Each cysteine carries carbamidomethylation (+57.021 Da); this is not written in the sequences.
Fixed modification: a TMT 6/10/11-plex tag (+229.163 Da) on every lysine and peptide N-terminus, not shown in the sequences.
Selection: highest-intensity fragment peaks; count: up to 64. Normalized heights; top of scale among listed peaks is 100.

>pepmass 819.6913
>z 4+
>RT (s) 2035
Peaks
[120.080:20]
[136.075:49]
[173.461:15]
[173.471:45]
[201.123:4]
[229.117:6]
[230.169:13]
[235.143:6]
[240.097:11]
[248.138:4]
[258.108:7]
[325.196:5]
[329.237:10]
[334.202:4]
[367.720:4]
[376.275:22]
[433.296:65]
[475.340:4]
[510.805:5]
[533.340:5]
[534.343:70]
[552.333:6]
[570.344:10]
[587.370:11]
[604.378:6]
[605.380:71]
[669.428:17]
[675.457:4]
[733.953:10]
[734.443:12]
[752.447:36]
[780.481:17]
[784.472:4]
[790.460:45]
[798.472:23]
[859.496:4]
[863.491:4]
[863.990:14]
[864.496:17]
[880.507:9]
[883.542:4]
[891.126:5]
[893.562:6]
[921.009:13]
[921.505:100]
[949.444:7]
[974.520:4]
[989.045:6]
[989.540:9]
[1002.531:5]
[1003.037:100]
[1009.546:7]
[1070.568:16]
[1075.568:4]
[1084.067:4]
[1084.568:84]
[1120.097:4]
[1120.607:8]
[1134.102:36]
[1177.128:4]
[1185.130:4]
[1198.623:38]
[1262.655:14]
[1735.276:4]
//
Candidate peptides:
1. VGPSPLLSKEEMDYYVEQFATGK (confidence 99%)
Mods: only the fixed ones | Formula: C141[13C]12H238N29[15N]3O44S | Calculated mass: 3274.7404 Da | Intensity explained: 78% | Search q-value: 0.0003 | From protein: AB hydrolase-1 domain-containing protein (CTHT_0024670, G0S5L4) | Protein positions: 304-326 | Taxon: Chaetomium thermophilum | Observed mass: 3274.736 Da | Stretches of unproven order: G2-S4, P5-L6, S8-K9
Peaks accounted for: imm. F 120.080 | imm. Y 136.075 | internal LS 201.123 | internal VE 229.117 | cleaved tag 230.169 | internal EQ-H2O 240.097 | internal EQ 258.108 | b1+ 329.237 | y5-H2O++ 367.720 | y1+ 376.275 | y2+ 433.296 | y3+ 534.343 | b4-H2O+ 552.333 | b4+ 570.344 | y4-H2O+ 587.370 | y4+ 605.380 | b9++ 669.428 | b10++ 733.953 | y5-H2O+ 734.443 | y5+ 752.447 | b6+ 780.481 | b11++ 798.472 | b12++ 863.990 | b12++ isotope 864.496 | y6+ 880.507 | b7+ 893.562 | b13++ 921.505 | b14++ 1003.037 | y7+ 1009.546 | b15-H2O++ 1075.568 | b15++ 1084.568 | b16++ 1134.102 | b17++ 1198.623 | b18++ 1262.655

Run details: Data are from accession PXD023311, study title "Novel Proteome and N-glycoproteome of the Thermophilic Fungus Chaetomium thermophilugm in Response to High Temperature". The analysed material came from Thermochaetoides thermophila. Recorded for this sample: strain: CGMCC 3.17990; material: mycelium; medium: CCM medium; time: 3 days growth; temperature: 30, 50 and 55 °C mixed in one TMT set; fraction: 8. Proteolysis was carried out with trypsin. Spectra were recorded on Q Exactive Plus using HCD fragmentation.